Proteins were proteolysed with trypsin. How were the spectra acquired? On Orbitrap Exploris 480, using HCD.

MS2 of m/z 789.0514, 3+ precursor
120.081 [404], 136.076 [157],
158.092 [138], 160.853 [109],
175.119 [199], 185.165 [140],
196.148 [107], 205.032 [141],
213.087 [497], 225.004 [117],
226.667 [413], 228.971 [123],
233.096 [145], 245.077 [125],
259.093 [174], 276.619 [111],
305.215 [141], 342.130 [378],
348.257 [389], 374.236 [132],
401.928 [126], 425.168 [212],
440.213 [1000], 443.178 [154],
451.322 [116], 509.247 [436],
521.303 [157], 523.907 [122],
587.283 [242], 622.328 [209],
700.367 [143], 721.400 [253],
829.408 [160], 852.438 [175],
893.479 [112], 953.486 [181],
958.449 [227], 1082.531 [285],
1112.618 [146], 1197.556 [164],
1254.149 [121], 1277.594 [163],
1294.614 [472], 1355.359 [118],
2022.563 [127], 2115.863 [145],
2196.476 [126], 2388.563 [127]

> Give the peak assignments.
175.119  y1
509.247  y4
622.328  y5
721.400  y6
852.438  y7
953.486  y8
1082.531  y9
1197.556  y10
1294.614  y11
440.213  b1
587.283  b2
700.367  b3
829.408  b4
958.449  b5
158.092  y1-NH3
1277.594  y11-NH3
213.087  internal PD
233.096  internal TM
245.077  internal DE
259.093  internal EE
342.130  internal PDE
443.178  internal PDET
120.081  immonium F
136.076  immonium Y
305.215  tag ion

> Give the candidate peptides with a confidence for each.
(+304.21)-C(+31.99)FIEEIPDETMVIGNYR, strong, 90%

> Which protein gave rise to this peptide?
Transmembrane emp24 domain-containing protein 4 (TMED4, Q7Z7H5), residues 41 to 57; it is shared, with other genes numbering 1.

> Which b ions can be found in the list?
b1, b2, b3, b4 and b5.

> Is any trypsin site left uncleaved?
No site was missed.